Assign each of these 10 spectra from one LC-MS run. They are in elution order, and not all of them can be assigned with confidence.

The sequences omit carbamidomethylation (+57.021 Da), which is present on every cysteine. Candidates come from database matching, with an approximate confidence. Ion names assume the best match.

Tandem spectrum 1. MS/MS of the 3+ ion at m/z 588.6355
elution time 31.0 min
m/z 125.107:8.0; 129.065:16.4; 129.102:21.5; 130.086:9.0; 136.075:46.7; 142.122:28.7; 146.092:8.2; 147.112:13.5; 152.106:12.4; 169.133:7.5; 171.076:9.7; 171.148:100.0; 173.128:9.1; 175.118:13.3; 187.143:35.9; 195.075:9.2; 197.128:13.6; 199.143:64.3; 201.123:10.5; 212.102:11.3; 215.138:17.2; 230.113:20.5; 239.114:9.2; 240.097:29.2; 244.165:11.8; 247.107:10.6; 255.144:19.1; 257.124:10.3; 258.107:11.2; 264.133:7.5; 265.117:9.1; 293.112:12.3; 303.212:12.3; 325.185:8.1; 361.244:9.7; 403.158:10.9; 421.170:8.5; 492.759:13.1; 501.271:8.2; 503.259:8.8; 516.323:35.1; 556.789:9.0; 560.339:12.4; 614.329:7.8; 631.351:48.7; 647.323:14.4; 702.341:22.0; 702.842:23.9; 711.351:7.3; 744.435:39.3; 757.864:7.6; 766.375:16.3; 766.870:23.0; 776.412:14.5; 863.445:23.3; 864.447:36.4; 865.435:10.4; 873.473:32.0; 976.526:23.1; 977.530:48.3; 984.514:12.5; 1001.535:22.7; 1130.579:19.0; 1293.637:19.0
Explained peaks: 147.112 [y1], 303.212 [y2], 516.323 [y4], 631.351 [y5], 744.435 [y6], 873.473 [y7], 1001.535 [y8], 501.271 [y8++], 1130.579 [y9], 1293.637 [y10], 647.323 [y10++], 711.351 [y11++], 215.138 [b2], 129.102 [y1-H2O], 130.086 [y1-NH3], 614.329 [y5-NH3], 984.514 [y8-NH3], 492.759 [y8-NH3++], 556.789 [y9-H2O++], 702.341 [y11-H2O++], 702.842 [y11-NH3++], 766.375 [y12-H2O++], 766.870 [y12-NH3++], 197.128 [b2-H2O], 325.185 [b3-H2O], 187.143 [a2], 212.102 [internal TQ-H2O], 230.113 [internal TQ], 240.097 [internal EQ-H2O], 257.124 [internal QQ], 258.107 [internal EQ], 265.117 [internal YE-CO], 293.112 [internal YE], 403.158 [internal QYE-H2O], 421.170 [internal QYE], 136.075 [imm(Y)]
Best candidate: LTQQYEQELDNVRK - 0.99

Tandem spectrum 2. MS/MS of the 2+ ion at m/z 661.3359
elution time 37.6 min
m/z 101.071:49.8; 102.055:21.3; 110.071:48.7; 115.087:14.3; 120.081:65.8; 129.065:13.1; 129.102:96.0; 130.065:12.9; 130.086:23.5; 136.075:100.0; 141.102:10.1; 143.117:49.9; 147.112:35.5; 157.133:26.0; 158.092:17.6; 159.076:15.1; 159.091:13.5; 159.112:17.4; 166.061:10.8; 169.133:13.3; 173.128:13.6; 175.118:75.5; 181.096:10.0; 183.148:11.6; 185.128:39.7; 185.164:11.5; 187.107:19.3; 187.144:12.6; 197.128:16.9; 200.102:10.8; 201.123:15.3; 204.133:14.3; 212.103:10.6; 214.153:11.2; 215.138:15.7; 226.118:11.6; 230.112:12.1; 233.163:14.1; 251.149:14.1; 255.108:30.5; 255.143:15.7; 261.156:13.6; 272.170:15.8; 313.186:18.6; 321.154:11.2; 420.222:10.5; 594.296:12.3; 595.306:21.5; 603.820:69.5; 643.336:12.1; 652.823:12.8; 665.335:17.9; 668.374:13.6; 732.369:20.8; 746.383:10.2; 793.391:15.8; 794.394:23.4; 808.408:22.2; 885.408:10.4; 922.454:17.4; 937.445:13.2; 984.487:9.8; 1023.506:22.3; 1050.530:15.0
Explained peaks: 175.118 [y1], 808.408 [y6], 937.445 [y7], 1050.530 [y8], 603.820 [y9++], 984.487 [b8], 158.092 [y1-NH3], 321.154 [y2-NH3], 420.222 [y3-NH3], 595.306 [y9-NH3++], 255.108 [b2-NH3], 652.823 [p-NH3++], 101.071 [imm(Q)], 102.055 [imm(E)], 136.075 [imm(Y)], 159.091 [imm(W)]
Best candidate: DRIEGWQVYR - 0.99

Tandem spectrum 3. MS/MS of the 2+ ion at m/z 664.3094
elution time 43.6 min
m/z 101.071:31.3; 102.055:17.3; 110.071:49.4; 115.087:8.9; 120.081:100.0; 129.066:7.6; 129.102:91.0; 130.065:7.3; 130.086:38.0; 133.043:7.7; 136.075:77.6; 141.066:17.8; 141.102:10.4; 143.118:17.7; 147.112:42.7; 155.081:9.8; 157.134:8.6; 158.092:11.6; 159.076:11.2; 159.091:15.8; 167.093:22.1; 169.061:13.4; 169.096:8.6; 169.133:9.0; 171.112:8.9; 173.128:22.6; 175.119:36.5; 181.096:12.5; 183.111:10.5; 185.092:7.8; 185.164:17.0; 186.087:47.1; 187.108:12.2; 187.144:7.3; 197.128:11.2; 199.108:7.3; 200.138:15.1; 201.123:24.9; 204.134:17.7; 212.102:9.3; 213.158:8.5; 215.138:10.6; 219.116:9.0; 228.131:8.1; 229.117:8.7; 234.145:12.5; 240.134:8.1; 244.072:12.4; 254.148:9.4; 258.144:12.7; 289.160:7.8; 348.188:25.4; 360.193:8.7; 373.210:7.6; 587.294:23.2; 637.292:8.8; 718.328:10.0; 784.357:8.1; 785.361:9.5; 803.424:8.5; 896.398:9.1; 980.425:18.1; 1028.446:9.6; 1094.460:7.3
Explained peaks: 147.112 [y1], 234.145 [y2], 348.188 [y4], 587.294 [b5], 718.328 [b6], 980.425 [b8], 1094.460 [b10], 129.102 [y1-H2O], 130.086 [y1-NH3], 120.081 [imm(F)]
Best candidate: RAPFDMFDGGSK - 0.90

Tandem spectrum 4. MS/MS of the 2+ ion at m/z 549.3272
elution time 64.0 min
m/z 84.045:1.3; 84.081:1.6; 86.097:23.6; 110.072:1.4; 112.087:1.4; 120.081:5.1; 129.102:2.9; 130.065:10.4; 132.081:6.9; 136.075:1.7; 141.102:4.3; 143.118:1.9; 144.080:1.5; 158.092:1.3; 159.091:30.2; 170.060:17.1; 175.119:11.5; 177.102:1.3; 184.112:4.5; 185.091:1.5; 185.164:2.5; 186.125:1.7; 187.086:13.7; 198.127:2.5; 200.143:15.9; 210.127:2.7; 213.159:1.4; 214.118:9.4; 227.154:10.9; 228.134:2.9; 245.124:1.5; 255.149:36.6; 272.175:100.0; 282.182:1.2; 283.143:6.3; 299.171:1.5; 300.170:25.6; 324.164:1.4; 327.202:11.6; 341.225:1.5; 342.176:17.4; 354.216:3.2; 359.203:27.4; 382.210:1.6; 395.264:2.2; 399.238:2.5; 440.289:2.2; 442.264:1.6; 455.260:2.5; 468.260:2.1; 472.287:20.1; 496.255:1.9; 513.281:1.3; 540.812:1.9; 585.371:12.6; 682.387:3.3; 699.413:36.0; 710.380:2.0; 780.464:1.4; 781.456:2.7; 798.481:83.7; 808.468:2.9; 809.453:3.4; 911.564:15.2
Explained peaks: 175.119 [y1], 359.203 [y3], 472.287 [y4], 585.371 [y5], 699.413 [y6], 798.481 [y7], 911.564 [y8], 300.170 [b2], 399.238 [b3], 513.281 [b4], 158.092 [y1-NH3], 245.124 [y2-NH3], 342.176 [y3-NH3], 455.260 [y4-NH3], 228.134 [y4-NH3++], 682.387 [y6-NH3], 780.464 [y7-H2O], 781.456 [y7-NH3], 496.255 [b4-NH3], 272.175 [a2], 540.812 [p-NH3++], 185.091 [internal PS], 185.164 [internal IV-CO], 213.159 [internal IV], 214.118 [internal VN], 327.202 [internal IVN], 440.289 [internal IVNL], 86.097 [imm(L/I)], 112.087 [imm(R-NH3)], 159.091 [imm(W)]
Best candidate: WIVNLLPSR - 0.99

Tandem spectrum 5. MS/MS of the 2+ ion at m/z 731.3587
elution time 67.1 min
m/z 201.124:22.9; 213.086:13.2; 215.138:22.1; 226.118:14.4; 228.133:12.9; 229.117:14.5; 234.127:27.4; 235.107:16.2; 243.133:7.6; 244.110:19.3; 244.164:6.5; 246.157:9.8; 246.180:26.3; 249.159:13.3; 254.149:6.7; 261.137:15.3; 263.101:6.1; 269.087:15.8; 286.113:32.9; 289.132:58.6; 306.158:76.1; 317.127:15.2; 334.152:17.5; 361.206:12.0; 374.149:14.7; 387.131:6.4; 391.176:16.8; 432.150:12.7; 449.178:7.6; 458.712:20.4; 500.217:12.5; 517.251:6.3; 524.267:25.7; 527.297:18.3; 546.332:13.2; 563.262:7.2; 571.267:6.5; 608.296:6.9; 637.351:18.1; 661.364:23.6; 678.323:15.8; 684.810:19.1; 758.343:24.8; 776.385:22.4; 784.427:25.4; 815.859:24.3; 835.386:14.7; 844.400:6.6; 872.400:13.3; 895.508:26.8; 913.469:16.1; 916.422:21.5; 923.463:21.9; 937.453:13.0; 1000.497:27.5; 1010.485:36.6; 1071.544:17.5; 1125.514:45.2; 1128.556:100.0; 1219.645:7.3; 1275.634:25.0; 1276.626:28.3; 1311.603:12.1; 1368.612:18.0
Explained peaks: 246.180 [y2], 361.206 [y3], 524.267 [y4], 637.351 [y5], 784.427 [y6], 913.469 [y7], 1000.497 [y8], 1071.544 [y9], 1128.556 [y10], 1275.634 [y11], 334.152 [b2], 391.176 [b3], 306.158 [a2]
Best candidate: WFGASEFIYDVK - 0.99

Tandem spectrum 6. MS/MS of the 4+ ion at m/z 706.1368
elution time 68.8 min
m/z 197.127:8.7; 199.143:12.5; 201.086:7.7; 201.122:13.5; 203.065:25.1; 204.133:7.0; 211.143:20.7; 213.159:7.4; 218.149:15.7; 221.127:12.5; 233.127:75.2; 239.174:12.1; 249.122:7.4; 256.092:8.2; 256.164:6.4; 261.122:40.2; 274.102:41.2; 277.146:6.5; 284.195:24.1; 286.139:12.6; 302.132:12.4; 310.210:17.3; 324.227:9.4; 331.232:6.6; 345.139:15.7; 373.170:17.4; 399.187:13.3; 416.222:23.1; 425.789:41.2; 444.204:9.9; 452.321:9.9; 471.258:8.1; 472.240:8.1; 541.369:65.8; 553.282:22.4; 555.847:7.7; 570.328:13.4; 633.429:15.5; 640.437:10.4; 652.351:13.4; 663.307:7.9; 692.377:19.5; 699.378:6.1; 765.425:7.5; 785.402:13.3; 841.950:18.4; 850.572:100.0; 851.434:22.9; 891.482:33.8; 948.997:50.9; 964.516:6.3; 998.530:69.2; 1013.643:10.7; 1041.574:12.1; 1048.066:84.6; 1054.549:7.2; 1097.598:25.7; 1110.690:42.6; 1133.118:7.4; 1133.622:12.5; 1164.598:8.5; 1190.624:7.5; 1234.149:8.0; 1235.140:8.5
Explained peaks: 416.222 [y4], 553.282 [y5], 277.146 [y5++], 652.351 [y6], 765.425 [y7], 1041.574 [y9], 692.377 [y12++], 785.402 [y14++], 841.950 [y15++], 891.482 [y16++], 948.997 [y17++], 998.530 [y18++], 1048.066 [y19++], 1097.598 [y20++], 1133.118 [y21++], 1190.624 [y22++], 1234.149 [y23++], 284.195 [b3], 256.092 [internal ASD-H2O], 256.164 [internal ALA], 274.102 [internal ASD], 286.139 [internal DAV], 345.139 [internal ASDA], 373.170 [internal SDAV], 1133.622 [y21++ isotope]
Best candidate: VALASDAVVVDVIADRADIYIVHGPSR - 0.99

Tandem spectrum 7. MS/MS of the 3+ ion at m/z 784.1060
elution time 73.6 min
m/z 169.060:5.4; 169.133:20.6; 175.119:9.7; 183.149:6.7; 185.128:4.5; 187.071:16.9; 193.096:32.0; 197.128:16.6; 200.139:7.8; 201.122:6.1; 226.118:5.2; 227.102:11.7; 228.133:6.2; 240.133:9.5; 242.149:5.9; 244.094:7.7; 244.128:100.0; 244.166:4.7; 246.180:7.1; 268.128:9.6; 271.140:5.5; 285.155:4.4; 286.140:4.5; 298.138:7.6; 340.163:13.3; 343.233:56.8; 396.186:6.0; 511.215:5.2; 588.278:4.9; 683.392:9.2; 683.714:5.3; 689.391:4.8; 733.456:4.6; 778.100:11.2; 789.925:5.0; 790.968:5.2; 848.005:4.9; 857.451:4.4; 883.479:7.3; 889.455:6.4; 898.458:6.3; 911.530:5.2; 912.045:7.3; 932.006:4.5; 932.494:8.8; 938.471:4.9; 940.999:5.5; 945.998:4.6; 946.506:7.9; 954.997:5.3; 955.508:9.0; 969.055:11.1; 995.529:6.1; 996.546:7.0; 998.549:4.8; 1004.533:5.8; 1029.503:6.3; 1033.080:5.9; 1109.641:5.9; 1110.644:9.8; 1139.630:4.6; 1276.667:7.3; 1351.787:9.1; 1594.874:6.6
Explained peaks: 246.180 [y2], 343.233 [y3], 733.456 [y13++], 790.968 [y14++], 911.530 [y16++], 969.055 [y17++], 1033.080 [y18++], 187.071 [b2], 286.140 [b3], 898.458 [b16++], 954.997 [b17++], 1004.533 [b18++], 169.060 [b2-H2O], 268.128 [b3-H2O], 396.186 [b4-H2O], 511.215 [b5-H2O], 889.455 [b16-H2O++], 945.998 [b17-H2O++], 995.529 [b18-H2O++], 778.100 [p-H2O+++], 285.155 [internal GVQ], 946.506 [b17-H2O++ isotope]
Best candidate: EGVQDQLDKLDRELVGLVPVK - 0.99

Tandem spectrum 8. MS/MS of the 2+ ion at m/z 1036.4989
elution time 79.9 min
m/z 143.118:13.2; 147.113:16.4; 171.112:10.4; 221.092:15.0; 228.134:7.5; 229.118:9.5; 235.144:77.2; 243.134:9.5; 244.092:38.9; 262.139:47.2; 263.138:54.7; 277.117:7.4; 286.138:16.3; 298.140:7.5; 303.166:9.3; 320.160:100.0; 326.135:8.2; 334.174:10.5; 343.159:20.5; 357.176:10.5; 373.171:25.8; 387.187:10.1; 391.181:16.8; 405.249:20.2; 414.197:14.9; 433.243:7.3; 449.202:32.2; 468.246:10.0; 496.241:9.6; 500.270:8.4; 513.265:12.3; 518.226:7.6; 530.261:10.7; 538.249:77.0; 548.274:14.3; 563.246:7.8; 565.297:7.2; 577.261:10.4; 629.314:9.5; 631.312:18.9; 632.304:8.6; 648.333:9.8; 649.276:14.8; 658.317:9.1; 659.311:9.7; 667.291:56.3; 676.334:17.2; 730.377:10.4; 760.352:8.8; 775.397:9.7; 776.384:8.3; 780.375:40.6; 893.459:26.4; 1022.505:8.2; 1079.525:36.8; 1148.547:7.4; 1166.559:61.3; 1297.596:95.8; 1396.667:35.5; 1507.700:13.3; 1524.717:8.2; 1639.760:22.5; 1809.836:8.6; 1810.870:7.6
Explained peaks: 147.113 [y1], 262.139 [y2], 391.181 [y3], 538.249 [y4], 667.291 [y5], 780.375 [y6], 893.459 [y7], 1022.505 [y8], 1079.525 [y9], 1166.559 [y10], 1297.596 [y11], 1396.667 [y12], 1524.717 [y13], 1639.760 [y14], 1809.836 [y16], 263.138 [b2], 320.160 [b3], 433.243 [b4], 548.274 [b5], 676.334 [b6], 775.397 [b7], 1810.870 [b16], 373.171 [y3-H2O], 649.276 [y5-H2O], 1148.547 [y10-H2O], 1507.700 [y13-NH3], 530.261 [b5-H2O], 658.317 [b6-H2O], 235.144 [a2], 405.249 [a4], 648.333 [a6], 143.118 [internal GL-CO], 171.112 [internal GL], 221.092 [internal YG], 228.134 [internal QV], 229.118 [internal LD], 243.134 [internal EL], 244.092 [internal DQ], 277.117 [internal EF], 286.138 [internal GLD], 334.174 [internal YGL], 343.159 [internal DQV], 357.176 [internal LDQ], 387.187 [internal SGEL], 414.197 [internal GLDQ], 449.202 [internal YGLD]
Best candidate: VYGLDQVMSGELLEFEDK - 0.99

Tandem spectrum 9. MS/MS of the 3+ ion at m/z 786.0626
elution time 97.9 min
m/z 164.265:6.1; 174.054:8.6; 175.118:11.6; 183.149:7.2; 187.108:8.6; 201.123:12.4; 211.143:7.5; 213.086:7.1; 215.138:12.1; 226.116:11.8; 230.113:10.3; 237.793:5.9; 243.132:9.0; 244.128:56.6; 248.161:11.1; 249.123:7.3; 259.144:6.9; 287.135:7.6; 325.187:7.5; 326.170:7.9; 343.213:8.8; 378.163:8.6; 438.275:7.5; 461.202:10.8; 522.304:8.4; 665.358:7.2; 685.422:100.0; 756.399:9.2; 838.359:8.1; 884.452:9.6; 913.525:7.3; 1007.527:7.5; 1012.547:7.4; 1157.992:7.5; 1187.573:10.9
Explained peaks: 248.161 [y2], 685.422 [y7], 343.213 [y7++], 913.525 [y9], 378.163 [b3], 201.123 [y4-NH3++], 213.086 [b2-H2O], 461.202 [b4-H2O], 838.359 [b7-H2O], 325.187 [internal PGLG], 326.170 [internal EVP]
Best candidate: ETFTFETLMDDLEVPGLGLTK - 0.60

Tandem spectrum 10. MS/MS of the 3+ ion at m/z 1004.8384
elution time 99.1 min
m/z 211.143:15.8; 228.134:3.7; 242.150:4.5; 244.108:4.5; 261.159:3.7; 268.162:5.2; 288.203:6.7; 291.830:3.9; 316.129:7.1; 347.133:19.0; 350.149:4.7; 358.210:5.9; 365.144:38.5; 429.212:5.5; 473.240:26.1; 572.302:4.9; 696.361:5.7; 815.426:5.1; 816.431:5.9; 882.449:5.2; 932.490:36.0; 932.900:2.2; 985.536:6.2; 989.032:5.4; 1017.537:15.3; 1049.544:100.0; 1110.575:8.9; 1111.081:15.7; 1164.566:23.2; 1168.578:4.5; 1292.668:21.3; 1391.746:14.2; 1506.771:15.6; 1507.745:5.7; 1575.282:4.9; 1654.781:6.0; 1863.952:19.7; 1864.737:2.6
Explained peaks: 288.203 [y2], 1049.544 [y9], 1164.566 [y10], 1292.668 [y11], 1391.746 [y12], 696.361 [y12++], 1863.952 [y16], 932.490 [y16++], 989.032 [y17++], 1017.537 [y18++], 1110.575 [y19++], 365.144 [b3], 1506.771 [b12], 347.133 [b3-H2O], 211.143 [internal LP], 244.108 [internal WG], 261.159 [internal LF], 316.129 [internal WE], 350.149 [internal YW], 358.210 [internal PLF], 429.212 [internal WEL], 473.240 [internal PLFD], 1111.081 [y19++ isotope]
Best candidate: NSYWELWGLPLFDVKDPASVMFELR - 0.90

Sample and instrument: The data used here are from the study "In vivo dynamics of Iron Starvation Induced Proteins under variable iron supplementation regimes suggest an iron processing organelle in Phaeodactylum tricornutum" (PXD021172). Sample source (organism): Phaeodactylum tricornutum. The study follows the in vivo localisation of fluorescently tagged iron starvation induced proteins in the diatom Phaeodactylum tricornutum under different iron sources and iron status. A global proteomic analysis compared iron-deficient cells with iron-deficient cells exposed to the siderophore-analogue gallium-desferrichrome (Ga(III)-DFCH) to identify cellular responses to siderophores. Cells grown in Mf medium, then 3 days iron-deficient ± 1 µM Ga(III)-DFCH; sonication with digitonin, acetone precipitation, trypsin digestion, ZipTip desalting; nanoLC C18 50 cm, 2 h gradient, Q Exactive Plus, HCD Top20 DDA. Sample details: material: cells. The sample was digested using trypsin. Instrument used: Q Exactive Plus.